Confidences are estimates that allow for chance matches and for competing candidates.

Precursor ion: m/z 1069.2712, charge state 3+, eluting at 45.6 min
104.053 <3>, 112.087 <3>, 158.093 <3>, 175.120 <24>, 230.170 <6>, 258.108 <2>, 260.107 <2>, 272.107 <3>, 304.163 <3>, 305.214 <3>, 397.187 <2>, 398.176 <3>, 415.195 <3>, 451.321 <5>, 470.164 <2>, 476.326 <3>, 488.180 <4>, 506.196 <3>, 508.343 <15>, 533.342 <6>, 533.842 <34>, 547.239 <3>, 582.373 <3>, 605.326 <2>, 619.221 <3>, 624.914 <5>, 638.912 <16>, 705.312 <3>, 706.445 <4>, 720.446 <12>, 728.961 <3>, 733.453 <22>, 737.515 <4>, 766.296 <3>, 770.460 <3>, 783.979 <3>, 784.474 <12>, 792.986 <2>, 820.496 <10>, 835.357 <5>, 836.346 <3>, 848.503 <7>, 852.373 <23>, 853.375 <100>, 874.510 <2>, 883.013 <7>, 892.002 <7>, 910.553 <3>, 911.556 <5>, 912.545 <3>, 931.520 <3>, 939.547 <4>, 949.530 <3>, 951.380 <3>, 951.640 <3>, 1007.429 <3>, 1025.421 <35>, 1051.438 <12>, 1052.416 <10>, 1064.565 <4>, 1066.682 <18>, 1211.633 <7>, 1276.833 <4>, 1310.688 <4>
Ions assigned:
b4++ 533.842
y4 733.453
b4 1066.682
b6++ 638.912
y2 508.343
b8++ 784.474
b7++ 720.446
y5 820.496
y8 1211.633
b10++ 892.002
b10-H2O++ 883.013
b9++ 848.503
y1 451.321
y7 1064.565
b11-H2O++ 939.547
b1 737.515
b6 1276.833
y9 1310.688
y6 949.530
b3 951.640
cleaved tag 305.214
b5++ 582.373
b3++ 476.326
y6-H2O 931.520
Best match: [TMTpro]-K[TMTpro]TLDPLYQQSLVFDESPQGK[TMTpro] [99%]
Formula: C127[13C]21H236N28[15N]6O43; Monoisotopic mass: 3204.7852 Da; Precursor mass error: +2.0 ppm; Matched intensity: 40%; Backbone bonds with an ion: 17 of 19; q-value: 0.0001; Species: Mus musculus; Order not shown by the fragments: T2-L3, P17-Q18

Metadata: The sample comes from Mus musculus. The sample: material: medial prefrontal cortex. Protease: trypsin. The peptides were measured on Orbitrap Fusion Lumos.